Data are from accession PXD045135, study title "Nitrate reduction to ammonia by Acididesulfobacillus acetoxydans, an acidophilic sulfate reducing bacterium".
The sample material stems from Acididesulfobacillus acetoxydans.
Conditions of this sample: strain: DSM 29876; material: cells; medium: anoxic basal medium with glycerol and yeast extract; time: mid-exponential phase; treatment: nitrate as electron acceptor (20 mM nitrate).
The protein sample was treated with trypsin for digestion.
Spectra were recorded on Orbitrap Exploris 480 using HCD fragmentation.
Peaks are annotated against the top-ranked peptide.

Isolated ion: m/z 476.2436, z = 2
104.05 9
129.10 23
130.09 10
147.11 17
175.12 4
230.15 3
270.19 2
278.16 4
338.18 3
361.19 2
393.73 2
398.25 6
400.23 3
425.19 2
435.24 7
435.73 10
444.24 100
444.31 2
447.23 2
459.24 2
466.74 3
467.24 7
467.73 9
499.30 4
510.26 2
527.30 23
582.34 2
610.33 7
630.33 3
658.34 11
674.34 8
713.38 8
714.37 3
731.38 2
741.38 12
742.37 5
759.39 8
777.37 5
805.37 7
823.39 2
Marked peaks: 104.05 imm(M), 129.10 y1-H2O, 130.09 y1-NH3, 147.11 y1, 270.19 b2, 278.16 y2, 361.19 y3-CH4SO, 398.25 b3, 425.19 y3, 444.24 prec-CH4SO(2+), 467.24 prec-H2O(2+), 467.73 prec-NH3(2+), 499.30 a4, 510.26 b4-NH3, 527.30 b4, 610.33 b5-CH4SO, 674.34 b5, 731.38 y6-CH4SO, 741.38 b6-CH4SO, 777.37 y6-H2O, 805.37 b6
Best match: RLQEM(ox)MK
Confidence: 95%
Modifications: oxidation on M5 | Theoretical neutral mass: 950.4678 Da | Protein's organism: Acididesulfobacillus acetoxydans | Measured neutral mass: 950.473 Da | Stretches of unproven order: R1-L2